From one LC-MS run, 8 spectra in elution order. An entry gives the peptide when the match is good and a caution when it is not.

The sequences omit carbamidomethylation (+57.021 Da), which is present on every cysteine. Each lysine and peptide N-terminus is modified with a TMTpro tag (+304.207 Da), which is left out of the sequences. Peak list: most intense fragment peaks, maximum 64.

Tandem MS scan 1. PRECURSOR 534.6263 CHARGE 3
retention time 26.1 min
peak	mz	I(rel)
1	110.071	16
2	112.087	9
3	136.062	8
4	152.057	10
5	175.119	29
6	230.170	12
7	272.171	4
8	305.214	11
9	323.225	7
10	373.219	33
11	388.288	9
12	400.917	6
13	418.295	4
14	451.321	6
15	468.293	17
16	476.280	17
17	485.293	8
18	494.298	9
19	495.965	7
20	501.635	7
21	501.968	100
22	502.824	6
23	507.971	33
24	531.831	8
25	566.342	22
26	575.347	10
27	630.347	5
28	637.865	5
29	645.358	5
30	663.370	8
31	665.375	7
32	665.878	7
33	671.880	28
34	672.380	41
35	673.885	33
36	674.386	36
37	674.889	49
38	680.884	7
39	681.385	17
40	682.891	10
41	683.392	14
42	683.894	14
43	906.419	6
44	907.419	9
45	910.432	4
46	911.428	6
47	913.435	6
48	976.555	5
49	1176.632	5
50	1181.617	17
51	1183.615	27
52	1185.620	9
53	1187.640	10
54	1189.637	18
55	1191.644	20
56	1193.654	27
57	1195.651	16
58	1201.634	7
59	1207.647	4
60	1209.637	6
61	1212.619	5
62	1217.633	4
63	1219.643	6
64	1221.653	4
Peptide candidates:
1) GGGPGKS(ph)PTR | 98%
Formula: C53[13C]14H115N16[15N]4O22P; Taxon: Homo sapiens
Explained peaks: 175.119: y1 +R | 373.219: y3 +PT | 1183.615: y8 | 476.280: b3 +GGG | 630.347: b5 +PG | 531.831: b6 2+ +K | 1212.619: b7-NH3 | 566.342: b7-H3PO4 2+ | 501.968: precursor-H3PO4 3+ | 112.087: R-NH3 immonium | 305.214: whole tag

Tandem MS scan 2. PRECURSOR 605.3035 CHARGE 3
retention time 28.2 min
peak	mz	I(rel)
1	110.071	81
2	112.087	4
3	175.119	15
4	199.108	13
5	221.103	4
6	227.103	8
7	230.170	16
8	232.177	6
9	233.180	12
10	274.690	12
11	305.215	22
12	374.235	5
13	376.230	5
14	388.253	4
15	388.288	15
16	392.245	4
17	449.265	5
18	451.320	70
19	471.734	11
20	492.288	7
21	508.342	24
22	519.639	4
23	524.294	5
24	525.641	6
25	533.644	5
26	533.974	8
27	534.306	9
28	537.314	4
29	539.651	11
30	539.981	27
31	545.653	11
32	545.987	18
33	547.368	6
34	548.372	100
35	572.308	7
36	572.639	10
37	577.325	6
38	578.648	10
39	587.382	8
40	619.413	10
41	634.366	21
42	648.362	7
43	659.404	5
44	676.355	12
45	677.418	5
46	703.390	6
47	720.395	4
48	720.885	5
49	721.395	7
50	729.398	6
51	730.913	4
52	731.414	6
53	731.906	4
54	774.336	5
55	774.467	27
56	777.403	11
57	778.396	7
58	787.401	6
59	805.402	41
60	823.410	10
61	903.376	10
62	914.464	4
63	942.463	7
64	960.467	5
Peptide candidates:
1) SS(ph)SGAEHPEPK | 50%
2) SSS(ph)GAEHPEPK | 40%
3) S(ph)SSGAEHPEPK | 5%
Same sequence; the site is what is uncertain.
Taxon: Homo sapiens
Explained peaks (best match): 451.320: y1 +K | 548.372: y2 +P | 274.690: y2 2+ | 677.418: y3 +E | 774.467: y4 +P | 392.245: b1 +S | 774.336: b5 | 903.376: b6 +E | 659.404: y3-H2O | 676.355: b5-H3PO4 | 805.402: b6-H3PO4 | 942.463: b7-H3PO4 | 471.734: b7-H3PO4 2+ | 572.639: precursor-H3PO4 3+ | 199.108: PE-CO internal | 227.103: PE internal | 110.071: H immonium | 305.215: whole tag

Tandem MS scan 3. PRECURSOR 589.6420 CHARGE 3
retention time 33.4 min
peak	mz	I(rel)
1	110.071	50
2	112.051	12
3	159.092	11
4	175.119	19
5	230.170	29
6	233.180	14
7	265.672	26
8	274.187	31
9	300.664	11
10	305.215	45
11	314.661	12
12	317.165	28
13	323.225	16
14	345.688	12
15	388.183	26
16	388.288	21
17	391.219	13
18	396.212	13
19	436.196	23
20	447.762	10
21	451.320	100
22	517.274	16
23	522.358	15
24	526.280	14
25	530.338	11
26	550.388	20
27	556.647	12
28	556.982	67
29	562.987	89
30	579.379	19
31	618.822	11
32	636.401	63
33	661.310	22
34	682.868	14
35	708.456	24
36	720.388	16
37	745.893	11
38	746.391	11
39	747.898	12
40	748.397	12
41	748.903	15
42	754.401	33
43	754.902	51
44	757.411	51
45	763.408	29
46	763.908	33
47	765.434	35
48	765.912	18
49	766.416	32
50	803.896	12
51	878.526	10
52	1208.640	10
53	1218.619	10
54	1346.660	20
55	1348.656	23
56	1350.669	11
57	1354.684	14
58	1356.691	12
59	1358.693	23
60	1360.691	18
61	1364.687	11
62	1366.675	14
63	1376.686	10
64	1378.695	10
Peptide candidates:
1) RS(ph)CTLEGGAK | 99%
Formula: C58[13C]14H126N17[15N]4O25PS; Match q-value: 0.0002; Taxon: Homo sapiens
Explained peaks: 451.320: y1 +K | 522.358: y2 +A | 579.379: y3 +G | 636.401: y4 +G | 878.526: y6 +LE | 314.661: b2 2+ +RS(ph) | 530.338: b2-H3PO4 | 265.672: b2-H3PO4 2+ | 345.688: b3-H3PO4 2+ | 396.212: b4-H3PO4 2+ | 436.196: b4-H2O 2+ | 517.274: b6-H3PO4 2+ | 1218.619: b9-H3PO4 | 556.982: precursor-H3PO4 3+ | 305.215: whole tag

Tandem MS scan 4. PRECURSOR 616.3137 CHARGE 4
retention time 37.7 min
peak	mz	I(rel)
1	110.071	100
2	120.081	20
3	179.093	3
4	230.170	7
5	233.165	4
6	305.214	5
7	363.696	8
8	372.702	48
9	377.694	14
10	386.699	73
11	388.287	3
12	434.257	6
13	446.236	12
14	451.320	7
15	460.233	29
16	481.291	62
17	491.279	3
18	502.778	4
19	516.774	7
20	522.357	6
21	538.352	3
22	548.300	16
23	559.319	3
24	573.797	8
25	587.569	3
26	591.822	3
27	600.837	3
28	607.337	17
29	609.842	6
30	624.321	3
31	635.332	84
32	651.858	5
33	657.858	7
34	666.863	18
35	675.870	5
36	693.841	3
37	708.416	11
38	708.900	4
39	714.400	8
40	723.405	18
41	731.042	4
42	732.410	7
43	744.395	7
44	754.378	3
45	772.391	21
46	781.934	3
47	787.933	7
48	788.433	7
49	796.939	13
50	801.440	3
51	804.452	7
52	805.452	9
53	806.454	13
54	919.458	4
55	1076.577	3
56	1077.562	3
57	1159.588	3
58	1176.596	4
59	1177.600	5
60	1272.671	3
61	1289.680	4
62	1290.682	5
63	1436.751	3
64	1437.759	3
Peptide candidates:
1) EGGSHFINTSS(ph)PRGEAK | 95%
Formula: C90[13C]14H167N26[15N]4O36P; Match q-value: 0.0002; Taxon: Homo sapiens
Explained peaks: 451.320: y1 +K | 522.357: y2 +A | 708.416: y4 +GE | 481.291: y6 2+ +PR | 434.257: b1 +E | 491.279: b2 +G | 548.300: b3 +G | 635.332: b4 +S | 772.391: b5 +H | 386.699: b5 2+ | 919.458: b6 +F | 460.233: b6 2+ | 516.774: b7 2+ +I | 573.797: b8 2+ +N | 624.321: b9 2+ +T | 559.319: y8-H3PO4 2+ | 609.842: y9-H3PO4 2+ | 666.863: y10-H3PO4 2+ | 723.405: y11-H3PO4 2+ | 796.939: y12-H3PO4 2+ | 754.378: b5-H2O | 377.694: b5-H2O 2+ | 607.337: a4 | 744.395: a5 | 591.822: precursor-H3PO4 4+ | 110.071: H immonium | 120.081: F immonium | 305.214: whole tag

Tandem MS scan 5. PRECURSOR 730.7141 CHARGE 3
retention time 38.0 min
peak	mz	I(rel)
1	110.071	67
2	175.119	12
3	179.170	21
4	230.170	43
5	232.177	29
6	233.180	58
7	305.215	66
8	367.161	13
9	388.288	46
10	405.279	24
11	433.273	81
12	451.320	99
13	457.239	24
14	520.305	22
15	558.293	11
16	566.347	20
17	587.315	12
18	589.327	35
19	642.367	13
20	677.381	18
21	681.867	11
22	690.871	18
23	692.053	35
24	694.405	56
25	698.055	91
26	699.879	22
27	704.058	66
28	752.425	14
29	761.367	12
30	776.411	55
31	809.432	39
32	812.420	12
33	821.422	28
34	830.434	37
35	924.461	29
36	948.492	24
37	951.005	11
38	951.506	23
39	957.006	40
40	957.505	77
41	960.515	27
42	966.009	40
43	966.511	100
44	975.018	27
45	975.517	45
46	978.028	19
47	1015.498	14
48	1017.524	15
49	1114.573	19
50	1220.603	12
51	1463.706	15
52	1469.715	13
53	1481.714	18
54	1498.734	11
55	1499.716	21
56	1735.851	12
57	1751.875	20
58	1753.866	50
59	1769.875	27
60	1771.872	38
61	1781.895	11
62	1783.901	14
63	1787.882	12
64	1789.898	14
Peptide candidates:
1) QSS(ph)FKDDQDK | 98%
Formula: C73[13C]21H152N17[15N]6O33P; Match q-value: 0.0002; Taxon: Homo sapiens
Explained peaks: 451.320: y1 +K | 566.347: y2 +D | 694.405: y3 +Q | 809.432: y4 +D | 924.461: y5 +D | 752.425: y7 2+ +FK | 433.273: b1 +Q | 520.305: b2 +S | 677.381: y3-NH3 | 589.327: b3-H3PO4 | 642.367: b6-H3PO4 2+ | 699.879: b7-H3PO4 2+ | 821.422: b9-H3PO4 2+ | 405.279: a1 | 698.055: precursor-H3PO4 3+ | 305.215: whole tag

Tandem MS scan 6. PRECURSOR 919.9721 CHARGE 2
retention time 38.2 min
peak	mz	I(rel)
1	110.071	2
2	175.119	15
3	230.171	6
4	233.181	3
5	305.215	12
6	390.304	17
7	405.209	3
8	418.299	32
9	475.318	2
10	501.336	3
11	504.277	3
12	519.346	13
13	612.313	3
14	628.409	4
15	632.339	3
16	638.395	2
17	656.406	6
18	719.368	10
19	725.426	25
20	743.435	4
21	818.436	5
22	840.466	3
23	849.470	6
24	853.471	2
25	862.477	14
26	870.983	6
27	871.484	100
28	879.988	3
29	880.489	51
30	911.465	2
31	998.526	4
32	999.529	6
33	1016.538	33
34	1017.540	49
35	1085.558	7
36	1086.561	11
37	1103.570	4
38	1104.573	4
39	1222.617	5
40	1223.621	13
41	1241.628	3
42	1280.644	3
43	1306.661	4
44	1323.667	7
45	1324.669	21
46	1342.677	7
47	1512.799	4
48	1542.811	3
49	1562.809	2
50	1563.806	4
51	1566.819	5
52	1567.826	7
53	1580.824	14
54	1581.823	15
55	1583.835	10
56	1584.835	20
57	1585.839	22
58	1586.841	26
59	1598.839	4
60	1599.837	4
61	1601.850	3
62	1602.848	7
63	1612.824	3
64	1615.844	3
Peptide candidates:
1) ITHS(ph)PTVSQVTER | 95%
Formula: C69[13C]7H129N20[15N]2O28P; Taxon: Homo sapiens
Explained peaks: 175.119: y1 +R | 405.209: y3 +TE | 504.277: y4 +V | 632.339: y5 +Q | 719.368: y6 +S | 818.436: y7 +V | 1016.538: y9 +PT | 418.299: b1 +I | 519.346: b2 +T | 656.406: b3 +H | 998.526: y9-H2O | 1085.558: y10-H3PO4 | 1222.617: y11-H3PO4 | 1323.667: y12-H3PO4 | 501.336: b2-H2O | 638.395: b3-H2O | 725.426: b4-H3PO4 | 390.304: a1 | 628.409: a3 | 870.983: precursor-H3PO4 2+ | 911.465: precursor-NH3 2+ | 110.071: H immonium | 305.215: whole tag

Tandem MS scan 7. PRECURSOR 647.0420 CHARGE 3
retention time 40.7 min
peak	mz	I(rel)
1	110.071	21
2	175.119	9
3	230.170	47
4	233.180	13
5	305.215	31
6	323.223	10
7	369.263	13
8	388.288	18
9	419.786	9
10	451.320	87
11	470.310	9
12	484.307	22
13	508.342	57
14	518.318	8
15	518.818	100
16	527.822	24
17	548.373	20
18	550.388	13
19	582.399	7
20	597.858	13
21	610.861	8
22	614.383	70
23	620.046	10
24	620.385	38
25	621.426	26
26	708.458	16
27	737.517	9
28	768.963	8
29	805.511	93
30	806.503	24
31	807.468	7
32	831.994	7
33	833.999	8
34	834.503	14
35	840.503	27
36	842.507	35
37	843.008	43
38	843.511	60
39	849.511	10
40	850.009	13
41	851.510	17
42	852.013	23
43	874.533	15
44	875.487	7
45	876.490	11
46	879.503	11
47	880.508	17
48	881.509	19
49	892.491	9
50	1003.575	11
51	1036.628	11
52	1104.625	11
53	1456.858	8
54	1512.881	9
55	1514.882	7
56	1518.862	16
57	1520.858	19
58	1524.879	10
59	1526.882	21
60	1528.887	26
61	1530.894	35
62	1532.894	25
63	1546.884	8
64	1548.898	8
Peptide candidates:
1) KTES(ph)PSLGK | 99%
Formula: C64[13C]21H147N14[15N]6O27P; Taxon: Homo sapiens
Explained peaks: 451.320: y1 +K | 508.342: y2 +G | 621.426: y3 +L | 708.458: y4 +S | 805.511: y5 +P | 737.517: b1 +K | 369.263: b1 2+ | 419.786: b2 2+ +T | 484.307: b3 2+ +E | 874.533: y6-H3PO4 | 1003.575: y7-H3PO4 | 1104.625: y8-H3PO4 | 1036.628: b4-H3PO4 | 518.818: b4-H3PO4 2+ | 610.861: b6-H3PO4 2+ | 614.383: precursor-H3PO4 3+ | 305.215: whole tag

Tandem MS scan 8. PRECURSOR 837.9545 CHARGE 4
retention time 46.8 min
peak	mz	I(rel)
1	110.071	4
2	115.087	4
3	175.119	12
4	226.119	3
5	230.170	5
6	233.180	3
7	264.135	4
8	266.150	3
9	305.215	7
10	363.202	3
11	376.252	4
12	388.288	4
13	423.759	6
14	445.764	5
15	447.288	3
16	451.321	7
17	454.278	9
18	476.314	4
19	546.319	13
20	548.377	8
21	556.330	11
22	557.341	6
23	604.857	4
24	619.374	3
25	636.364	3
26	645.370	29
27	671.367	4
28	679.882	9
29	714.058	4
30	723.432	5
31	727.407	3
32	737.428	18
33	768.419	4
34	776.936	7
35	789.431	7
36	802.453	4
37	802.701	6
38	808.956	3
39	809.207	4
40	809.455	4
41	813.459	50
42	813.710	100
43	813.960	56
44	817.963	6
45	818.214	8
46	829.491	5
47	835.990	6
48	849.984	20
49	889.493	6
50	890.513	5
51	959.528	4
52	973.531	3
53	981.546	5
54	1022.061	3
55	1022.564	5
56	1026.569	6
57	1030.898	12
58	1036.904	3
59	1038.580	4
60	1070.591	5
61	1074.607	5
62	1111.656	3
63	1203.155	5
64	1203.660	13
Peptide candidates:
1) AATAARPPAPPPAPQPPS(ph)PTPSPPRPTLAR | 95%
Formula: C141[13C]7H240N41[15N]2O43P; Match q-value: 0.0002; Taxon: Homo sapiens
Explained peaks: 175.119: y1 +R | 557.341: y5 | 454.278: y8 2+ +PPR | 546.319: y10 2+ +PS | 645.370: y12 2+ +PT | 376.252: b1 +A | 447.288: b2 +A | 619.374: b4 +TA | 423.759: b6 2+ +AR | 1111.656: b9 +PPA | 556.330: b9 2+ | 604.857: b10 2+ +P | 737.428: b13 2+ +PPA | 849.984: b15 2+ +PQ | 890.513: y8-NH3 | 445.764: y8-NH3 2+ | 1074.607: y10-NH3 | 636.364: y12-H2O 2+ | 679.882: y13-H3PO4 2+ | 973.531: y19-H3PO4 2+ | 1022.061: y20-H3PO4 2+ | 1070.591: y21-H3PO4 2+ | 1203.155: y24-H3PO4 2+ | 829.491: b6-NH3 | 981.546: b18-H3PO4 2+ | 813.459: precursor-H3PO4 4+ | 226.119: PQ internal | 266.150: PPA internal | 363.202: PPAP internal | 305.215: whole tag | 813.710: precursor-H3PO4 4+ M+1 | 813.960: precursor-H3PO4 4+ M+2 | 1022.564: y20-H3PO4 2+ M+1 | 1203.660: y24-H3PO4 2+ M+1

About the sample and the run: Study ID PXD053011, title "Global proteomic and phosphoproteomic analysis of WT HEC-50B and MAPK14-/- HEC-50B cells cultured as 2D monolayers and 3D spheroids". In terms of species, the sample is from Homo sapiens. Experimental condition: strain: HEC-50B; material: cells; time: 12 days culture; extract: phosphopeptides (Fe-NTA enrichment); mixed conditions: wild type and MAPK14 knockout, 2D monolayer and 3D spheroid; fraction: 4. Digestion of the proteins employed trypsin. The instrument in this experiment was Orbitrap Exploris 480; ions were fragmented by HCD.